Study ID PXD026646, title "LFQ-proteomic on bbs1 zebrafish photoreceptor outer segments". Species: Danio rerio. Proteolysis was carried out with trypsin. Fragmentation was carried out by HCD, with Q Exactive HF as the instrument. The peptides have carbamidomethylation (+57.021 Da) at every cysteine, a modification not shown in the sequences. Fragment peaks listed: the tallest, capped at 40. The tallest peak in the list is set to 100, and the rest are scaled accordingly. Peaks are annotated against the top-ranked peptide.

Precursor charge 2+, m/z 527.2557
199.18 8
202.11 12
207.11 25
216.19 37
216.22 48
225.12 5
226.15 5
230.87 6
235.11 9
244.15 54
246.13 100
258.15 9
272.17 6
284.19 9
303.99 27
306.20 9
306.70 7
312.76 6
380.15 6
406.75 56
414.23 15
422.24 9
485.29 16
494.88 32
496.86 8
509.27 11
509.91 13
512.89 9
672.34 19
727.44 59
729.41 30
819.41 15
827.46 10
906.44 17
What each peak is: 207.11 = a2+ | 235.11 = b2+ | 246.13 = y4-H2O++ | 258.15 = y2-NH3+ | 422.24 = y3+ | 509.27 = y4+ | 672.34 = y5+ | 819.41 = y6+ | 906.44 = y7+
Suggested sequence: FSFYSFQK, probability 0.99
Modifications: none
Molecular formula: C53H68N10O13
Calculated mass: 1052.4967 Da
Mass error: +0.1 ppm
Explained intensity: 30%
From protein: Neural cell adhesion molecule L1 (nrcama, A0A8M2BC02)
Precursor neutral mass: 1052.497 Da